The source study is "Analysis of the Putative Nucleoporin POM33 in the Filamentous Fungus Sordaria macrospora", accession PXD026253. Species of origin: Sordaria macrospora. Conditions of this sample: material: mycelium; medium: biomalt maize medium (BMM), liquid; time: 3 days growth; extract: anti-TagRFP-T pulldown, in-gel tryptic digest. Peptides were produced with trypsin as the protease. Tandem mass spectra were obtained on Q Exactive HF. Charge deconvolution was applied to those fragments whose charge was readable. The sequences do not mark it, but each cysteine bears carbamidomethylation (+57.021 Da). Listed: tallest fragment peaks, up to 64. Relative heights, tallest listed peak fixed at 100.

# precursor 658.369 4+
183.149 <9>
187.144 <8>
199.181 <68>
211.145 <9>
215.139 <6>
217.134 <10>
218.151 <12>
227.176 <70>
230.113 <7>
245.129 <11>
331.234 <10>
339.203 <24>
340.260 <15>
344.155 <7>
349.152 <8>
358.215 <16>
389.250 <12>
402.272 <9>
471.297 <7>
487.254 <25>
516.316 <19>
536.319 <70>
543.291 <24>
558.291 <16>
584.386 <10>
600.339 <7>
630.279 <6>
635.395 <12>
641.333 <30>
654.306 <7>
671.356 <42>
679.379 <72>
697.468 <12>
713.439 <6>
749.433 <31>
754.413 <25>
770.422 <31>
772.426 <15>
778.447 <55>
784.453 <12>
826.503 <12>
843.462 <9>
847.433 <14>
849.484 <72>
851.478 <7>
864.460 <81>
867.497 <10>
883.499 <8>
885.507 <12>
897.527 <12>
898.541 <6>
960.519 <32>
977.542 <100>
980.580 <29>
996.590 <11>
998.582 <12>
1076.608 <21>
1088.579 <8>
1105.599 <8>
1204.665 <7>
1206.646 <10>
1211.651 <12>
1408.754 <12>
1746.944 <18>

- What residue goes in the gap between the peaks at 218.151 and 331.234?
  The interval measures 113.083 and matches leucine or isoleucine (L/I), residue mass 113.084.

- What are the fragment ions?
  218.151 = y2, 331.234 = y3, 402.272 = y4, 516.316 = y5, 679.379 = y6, 778.447 = y7, 849.484 = y8, 977.542 = y9, 1105.599 = y10, 1206.646 = y11, 227.176 = b2, 340.260 = b3, 584.386 = b5, 697.468 = b6, 826.503 = b7, 998.582 = b9, 960.519 = y9-17, 1088.579 = y10-17, 980.580 = b9-18, 199.181 = a2, 183.149 = internal-LP-28, 187.144 = internal-TL-28, 211.145 = internal-LP, 215.139 = internal-TL, 217.134 = internal-PF-28, 230.113 = internal-TQ, 245.129 = internal-PF, 344.155 = internal-NTQ, 349.152 = internal-YNA, 358.215 = internal-LPF, 471.297 = internal-LLPF, 487.254 = internal-PFLE, 558.291 = internal-PFLEA

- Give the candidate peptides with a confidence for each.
  LLLPFLEATLAAGNTQQAVYNALAK (99%)